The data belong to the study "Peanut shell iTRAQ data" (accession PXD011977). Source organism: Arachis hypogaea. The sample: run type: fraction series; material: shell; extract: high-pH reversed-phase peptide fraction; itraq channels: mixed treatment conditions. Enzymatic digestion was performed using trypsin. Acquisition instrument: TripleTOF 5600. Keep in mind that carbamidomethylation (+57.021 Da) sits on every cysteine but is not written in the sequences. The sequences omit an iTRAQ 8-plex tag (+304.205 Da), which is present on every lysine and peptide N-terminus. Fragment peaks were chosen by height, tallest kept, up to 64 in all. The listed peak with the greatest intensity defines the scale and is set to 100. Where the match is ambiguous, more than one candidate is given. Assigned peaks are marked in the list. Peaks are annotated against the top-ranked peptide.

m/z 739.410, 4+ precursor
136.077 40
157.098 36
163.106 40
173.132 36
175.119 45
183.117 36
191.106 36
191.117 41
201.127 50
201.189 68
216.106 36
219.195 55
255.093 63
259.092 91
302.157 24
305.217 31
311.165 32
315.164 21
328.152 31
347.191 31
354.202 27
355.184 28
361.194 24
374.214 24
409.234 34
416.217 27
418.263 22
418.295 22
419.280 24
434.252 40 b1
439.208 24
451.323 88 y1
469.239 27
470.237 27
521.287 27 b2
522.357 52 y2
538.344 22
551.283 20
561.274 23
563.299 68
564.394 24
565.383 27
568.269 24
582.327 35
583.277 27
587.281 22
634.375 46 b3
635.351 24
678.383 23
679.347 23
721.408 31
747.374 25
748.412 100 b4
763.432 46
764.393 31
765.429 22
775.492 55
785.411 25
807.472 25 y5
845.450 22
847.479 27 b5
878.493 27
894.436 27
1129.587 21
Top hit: ESLNVSETGSLSIVVLGASGDLAK
Estimated probability: 0.90
Mods: only the fixed ones
Formula: C114[13C]14H220N32[15N]2O44
Calculated monoisotopic mass: 2953.6433 Da
Matched intensity: 18%
Residues whose order the peaks leave open: S6-S19, G20-L22